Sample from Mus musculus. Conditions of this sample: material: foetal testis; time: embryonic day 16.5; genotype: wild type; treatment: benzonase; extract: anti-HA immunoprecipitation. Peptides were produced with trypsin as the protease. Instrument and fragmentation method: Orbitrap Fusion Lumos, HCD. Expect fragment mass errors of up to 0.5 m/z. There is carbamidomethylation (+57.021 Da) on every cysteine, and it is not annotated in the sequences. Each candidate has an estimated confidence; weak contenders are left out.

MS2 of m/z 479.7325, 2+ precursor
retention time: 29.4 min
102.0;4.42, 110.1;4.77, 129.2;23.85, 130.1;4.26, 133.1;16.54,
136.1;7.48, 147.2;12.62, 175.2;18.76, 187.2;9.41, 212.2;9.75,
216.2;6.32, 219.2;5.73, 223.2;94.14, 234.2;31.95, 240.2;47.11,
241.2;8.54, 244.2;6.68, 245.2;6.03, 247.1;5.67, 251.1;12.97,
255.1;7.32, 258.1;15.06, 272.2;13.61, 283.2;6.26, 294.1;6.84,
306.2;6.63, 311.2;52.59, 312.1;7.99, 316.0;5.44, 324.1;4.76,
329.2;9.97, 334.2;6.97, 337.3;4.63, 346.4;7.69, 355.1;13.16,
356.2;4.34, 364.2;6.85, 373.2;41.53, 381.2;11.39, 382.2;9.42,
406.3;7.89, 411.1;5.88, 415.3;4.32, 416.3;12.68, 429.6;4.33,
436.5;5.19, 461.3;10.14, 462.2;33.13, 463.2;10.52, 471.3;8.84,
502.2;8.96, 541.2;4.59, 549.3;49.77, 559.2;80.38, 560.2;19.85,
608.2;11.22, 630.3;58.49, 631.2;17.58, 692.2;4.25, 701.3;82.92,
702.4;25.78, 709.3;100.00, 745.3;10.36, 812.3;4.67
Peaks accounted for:
175.2	y1 +R
272.2	y2 +P
373.2	y3 +T
502.2	y4 +E
559.2	y5 +G
630.3	y6 +A
701.3	y7 +A
415.3	y8(2+) +Q
258.1	b2 +EQ
329.2	b3 +A
255.1	y2-NH3
355.1	y3-H2O
541.2	y5-H2O
812.3	y8-NH3
311.2	b3-H2O
102.0	a1
560.2	y5 iso1
631.2	y6 iso1
702.4	y7 iso1
Hits: {"EQAAGETPR": 0.99}
Modified residues: none; Monoisotopic mass: 957.4516 Da; From protein: SH2 domain-containing protein 3C (Sh2d3c, Q9QZS8); Protein's organism: Mus musculus; Measured neutral mass: 957.450 Da; Order not fixed by the main ion series: none